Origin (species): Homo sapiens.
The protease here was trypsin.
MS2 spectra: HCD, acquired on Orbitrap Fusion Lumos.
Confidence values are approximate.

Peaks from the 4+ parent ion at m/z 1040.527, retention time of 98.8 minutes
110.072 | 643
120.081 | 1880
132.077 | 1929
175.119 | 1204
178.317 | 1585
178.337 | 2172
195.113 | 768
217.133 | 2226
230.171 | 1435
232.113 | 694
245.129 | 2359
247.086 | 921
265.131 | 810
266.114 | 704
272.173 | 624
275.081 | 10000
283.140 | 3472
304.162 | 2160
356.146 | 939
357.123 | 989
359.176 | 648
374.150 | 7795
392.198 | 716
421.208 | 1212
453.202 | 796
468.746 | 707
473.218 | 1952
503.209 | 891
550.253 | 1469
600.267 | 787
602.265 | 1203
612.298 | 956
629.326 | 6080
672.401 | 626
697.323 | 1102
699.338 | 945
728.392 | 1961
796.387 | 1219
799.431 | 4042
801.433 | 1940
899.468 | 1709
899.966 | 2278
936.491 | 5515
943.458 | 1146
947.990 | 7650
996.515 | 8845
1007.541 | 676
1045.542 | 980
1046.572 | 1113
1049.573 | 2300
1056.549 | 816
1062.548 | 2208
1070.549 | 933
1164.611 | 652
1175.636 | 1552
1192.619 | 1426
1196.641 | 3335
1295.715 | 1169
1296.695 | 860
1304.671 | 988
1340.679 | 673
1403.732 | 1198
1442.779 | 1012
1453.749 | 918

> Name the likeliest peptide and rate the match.
* NC[+57.0215]VVELNFGQK[+229.1629]EEPFFPPPEEFVFIHAVPVEER (prob. 99%)

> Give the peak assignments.
110.072 imm H
120.081 imm F
175.119 y1
195.113 internal PP
217.133 internal PF-CO
230.171 whole tag
245.129 internal PF
247.086 a2
275.081 b2
304.162 y2
356.146 internal EEP
357.123 b3-NH3
359.176 internal C[+57.0215]VV
374.150 b3
392.198 internal PFF
421.208 internal PPPE
453.202 internal PPEE
468.746 y8++
473.218 b4
550.253 internal PPPEE
600.267 internal PPEEF
602.265 b5
612.298 y5-NH3
629.326 y5
697.323 internal PPPEEF
699.338 internal PPEEFV
728.392 y6
799.431 y7
899.468 y15++
899.966 y15++ iso1
936.491 y8
947.990 y16++
996.515 y17++
1049.573 y9
1196.641 y10
1295.715 y11
1442.779 y12

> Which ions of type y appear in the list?
y1, y2, y5, y6, y7, y8, y9, y10, y11, y12, y15, y16 and y17.

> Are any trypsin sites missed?
1 missed, following K11.

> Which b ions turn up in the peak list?
b2, b3, b4 and b5.

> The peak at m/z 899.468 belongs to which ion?
For m/z 899.468, the assignment is y15++: the last 15 residues (PEEFVFIHAVPVEER), charge 2+.